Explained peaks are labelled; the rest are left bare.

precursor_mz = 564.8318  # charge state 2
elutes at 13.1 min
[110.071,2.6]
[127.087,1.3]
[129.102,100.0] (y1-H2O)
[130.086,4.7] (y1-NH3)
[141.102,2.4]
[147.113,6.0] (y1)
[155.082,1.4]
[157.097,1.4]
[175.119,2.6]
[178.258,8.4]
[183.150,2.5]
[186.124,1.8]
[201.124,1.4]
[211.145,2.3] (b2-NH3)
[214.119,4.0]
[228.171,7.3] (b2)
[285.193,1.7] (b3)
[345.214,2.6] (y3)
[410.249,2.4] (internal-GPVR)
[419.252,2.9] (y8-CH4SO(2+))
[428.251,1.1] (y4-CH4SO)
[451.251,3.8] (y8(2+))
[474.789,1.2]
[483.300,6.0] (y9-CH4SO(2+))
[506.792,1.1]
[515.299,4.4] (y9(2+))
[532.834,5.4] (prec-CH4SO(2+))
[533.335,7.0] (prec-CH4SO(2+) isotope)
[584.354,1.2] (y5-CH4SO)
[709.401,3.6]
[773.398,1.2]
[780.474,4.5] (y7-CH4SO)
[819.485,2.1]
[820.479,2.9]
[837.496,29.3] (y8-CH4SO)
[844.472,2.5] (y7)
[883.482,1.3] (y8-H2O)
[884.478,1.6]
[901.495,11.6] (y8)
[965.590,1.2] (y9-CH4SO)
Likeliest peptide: VKGPVRM[Oxidation]PTK (0.99)
Chemical formula: C49H89N15O13S
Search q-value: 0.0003
Protein match: Small ribosomal subunit protein uS10 (RPS20, P60866)
Position in protein: 50-59
Organism: Homo sapiens

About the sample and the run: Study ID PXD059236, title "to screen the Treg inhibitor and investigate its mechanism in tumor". Organism(s): Homo sapiens. Conditions of this sample: strain: HEK293T expressing RUNX1-Clu-Myc; genotype: overexpression of RUNX1-Clu-Myc; treatment: MG132 then Lanatoside C; dose: MG132 5 µM; time: MG132 1 h, then Lanatoside C 6 h. Digestion enzyme: trypsin. MS instrument: Orbitrap Fusion Lumos | fragmentation: HCD.